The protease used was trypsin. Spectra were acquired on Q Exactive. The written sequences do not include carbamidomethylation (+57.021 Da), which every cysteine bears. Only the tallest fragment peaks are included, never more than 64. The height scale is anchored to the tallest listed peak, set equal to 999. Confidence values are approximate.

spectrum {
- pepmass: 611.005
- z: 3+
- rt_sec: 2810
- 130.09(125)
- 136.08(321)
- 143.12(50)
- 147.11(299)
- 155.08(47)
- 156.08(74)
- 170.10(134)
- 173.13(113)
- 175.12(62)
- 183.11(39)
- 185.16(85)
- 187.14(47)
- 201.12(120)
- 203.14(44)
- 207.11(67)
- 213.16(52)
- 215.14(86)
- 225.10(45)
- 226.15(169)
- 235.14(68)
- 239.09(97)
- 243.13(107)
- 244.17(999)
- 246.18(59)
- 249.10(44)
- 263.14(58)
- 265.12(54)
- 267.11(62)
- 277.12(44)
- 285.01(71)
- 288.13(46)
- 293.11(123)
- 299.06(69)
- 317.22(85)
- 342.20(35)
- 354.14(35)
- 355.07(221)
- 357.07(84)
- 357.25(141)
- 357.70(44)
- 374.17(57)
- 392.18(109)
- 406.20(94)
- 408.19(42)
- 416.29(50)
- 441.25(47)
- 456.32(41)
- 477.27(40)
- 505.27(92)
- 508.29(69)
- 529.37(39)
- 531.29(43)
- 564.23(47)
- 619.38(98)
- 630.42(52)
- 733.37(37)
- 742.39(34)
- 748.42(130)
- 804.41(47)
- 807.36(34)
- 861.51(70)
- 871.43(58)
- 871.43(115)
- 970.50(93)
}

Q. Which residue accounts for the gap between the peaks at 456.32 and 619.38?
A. The gap equals 163.06 and corresponds to tyrosine (Y), which has a residue mass of 163.06.

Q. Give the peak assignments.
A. 130.09 (y_1-NH3), 136.08 (Imm-Y), 147.11 (y_1), 185.16 (int. VI-CO), 213.16 (int. VI), 215.14 (int. IE-CO), 225.10 (int. HS), 226.15 (y_2-H2O), 235.14 (int. YV-CO), 243.13 (int. IE), 244.17 (y_2), 249.10 (int. EH-H2O), 263.14 (int. YV), 265.12 (int. EY-CO), 267.11 (int. EH), 277.12 (int. FE), 293.11 (int. EY), 342.20 (int. EVI), 354.14 (int. EHS), 357.25 (y_3), 374.17 (int. EYV-H2O), 392.18 (int. EYV), 406.20 (int. IEY), 456.32 (y_4), 505.27 (int. VIEY), 508.29 (b_4), 619.38 (y_5), 742.39 (b_6), 748.42 (y_6), 861.51 (y_7), 871.43 (b_7), 970.50 (b_8)

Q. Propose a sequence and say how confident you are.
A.
- KIEHSFEVIEYVLPK, probability 99%